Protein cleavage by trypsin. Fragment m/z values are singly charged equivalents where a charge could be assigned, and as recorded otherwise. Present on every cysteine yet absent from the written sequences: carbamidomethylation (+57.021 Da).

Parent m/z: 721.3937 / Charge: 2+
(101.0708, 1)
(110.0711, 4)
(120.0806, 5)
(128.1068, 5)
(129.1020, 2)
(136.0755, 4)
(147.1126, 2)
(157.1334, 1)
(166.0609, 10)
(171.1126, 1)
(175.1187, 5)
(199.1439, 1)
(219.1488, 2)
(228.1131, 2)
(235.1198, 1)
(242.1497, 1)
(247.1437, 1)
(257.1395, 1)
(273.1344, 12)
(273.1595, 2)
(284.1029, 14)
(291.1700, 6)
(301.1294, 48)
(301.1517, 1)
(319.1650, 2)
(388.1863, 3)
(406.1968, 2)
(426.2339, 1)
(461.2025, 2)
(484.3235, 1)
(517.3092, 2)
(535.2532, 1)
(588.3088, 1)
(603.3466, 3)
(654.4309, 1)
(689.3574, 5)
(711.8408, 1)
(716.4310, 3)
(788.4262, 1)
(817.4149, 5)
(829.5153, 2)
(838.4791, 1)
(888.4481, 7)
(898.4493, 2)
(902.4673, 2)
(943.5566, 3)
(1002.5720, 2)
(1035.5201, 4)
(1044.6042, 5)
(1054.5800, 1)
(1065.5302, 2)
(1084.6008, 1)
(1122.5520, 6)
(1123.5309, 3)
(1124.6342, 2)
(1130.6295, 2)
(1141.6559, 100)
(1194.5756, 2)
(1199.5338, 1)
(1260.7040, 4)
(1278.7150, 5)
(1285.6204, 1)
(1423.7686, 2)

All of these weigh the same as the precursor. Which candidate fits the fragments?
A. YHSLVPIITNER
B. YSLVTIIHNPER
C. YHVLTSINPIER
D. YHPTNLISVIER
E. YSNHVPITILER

D, namely YHPTNLISVIER. Count the b and y ions that match: 4 for A, 2 for B, 4 for C, 9 for D and 2 for E.

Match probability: 99%
What each peak is: 1141.6559 y10, 301.1294 b2, 273.1344 a2, 1044.6042 y9, 1278.7150 y11, 175.1187 y1, 136.0755 immonium Y, 110.0711 immonium H, 1260.7040 y11-18, 943.5566 y8, 716.4310 y6, 603.3466 y5, 1124.6342 y10-17, 829.5153 y7, 426.2339 int PTNL, 235.1198 int HP